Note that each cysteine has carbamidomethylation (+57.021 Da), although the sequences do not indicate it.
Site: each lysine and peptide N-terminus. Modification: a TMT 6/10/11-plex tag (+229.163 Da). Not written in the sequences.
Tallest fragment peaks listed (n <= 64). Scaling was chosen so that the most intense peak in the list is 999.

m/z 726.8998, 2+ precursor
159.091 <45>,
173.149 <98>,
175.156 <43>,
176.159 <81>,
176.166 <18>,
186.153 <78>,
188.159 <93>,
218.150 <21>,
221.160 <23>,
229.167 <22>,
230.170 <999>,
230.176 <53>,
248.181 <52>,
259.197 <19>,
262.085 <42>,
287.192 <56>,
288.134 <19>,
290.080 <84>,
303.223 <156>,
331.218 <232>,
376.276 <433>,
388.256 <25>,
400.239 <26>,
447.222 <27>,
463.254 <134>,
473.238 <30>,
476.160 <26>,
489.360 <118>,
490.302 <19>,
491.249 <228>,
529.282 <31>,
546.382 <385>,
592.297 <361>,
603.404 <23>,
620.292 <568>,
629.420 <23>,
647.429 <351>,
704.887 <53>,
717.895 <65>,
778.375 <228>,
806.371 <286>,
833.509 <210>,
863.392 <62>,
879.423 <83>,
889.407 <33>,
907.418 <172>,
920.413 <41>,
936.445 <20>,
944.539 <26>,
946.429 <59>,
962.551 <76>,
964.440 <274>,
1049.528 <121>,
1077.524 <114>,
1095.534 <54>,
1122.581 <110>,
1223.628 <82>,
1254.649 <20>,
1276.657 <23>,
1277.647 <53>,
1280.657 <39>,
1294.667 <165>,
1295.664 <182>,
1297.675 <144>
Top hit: TCEWTGLK
Reliability: 0.99
Precursor mass error: +0.1 ppm | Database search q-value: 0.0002 | Measured neutral mass: 1451.785 Da | Order not fixed by the main ion series: none
Peak identities: 376.276 [y1 +K]; 489.360 [y2 +L]; 546.382 [y3 +G]; 647.429 [y4 +T]; 833.509 [y5 +W]; 962.551 [y6 +E]; 1122.581 [y7 +C]; 331.218 [b1 +T]; 491.249 [b2 +C]; 620.292 [b3 +E]; 806.371 [b4 +W]; 907.418 [b5 +T]; 964.440 [b6 +G]; 1077.524 [b7 +L]; 629.420 [y4-H2O]; 944.539 [y6-H2O]; 473.238 [b2-H2O]; 889.407 [b5-H2O]; 946.429 [b6-H2O]; 303.223 [a1]; 463.254 [a2]; 592.297 [a3]; 778.375 [a4]; 879.423 [a5]; 936.445 [a6]; 1049.528 [a7]; 717.895 [precursor-H2O++]; 262.085 [int CE-CO]; 288.134 [int WT]; 290.080 [int CE]; 476.160 [int CEW]; 159.091 [immonium W]; 230.170 [tag ion]

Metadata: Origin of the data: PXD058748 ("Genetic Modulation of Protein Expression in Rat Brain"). Sample origin: Rattus norvegicus. Conditions of this sample: material: whole brain. Digestion was done with trypsin. Setup: Orbitrap Fusion, HCD.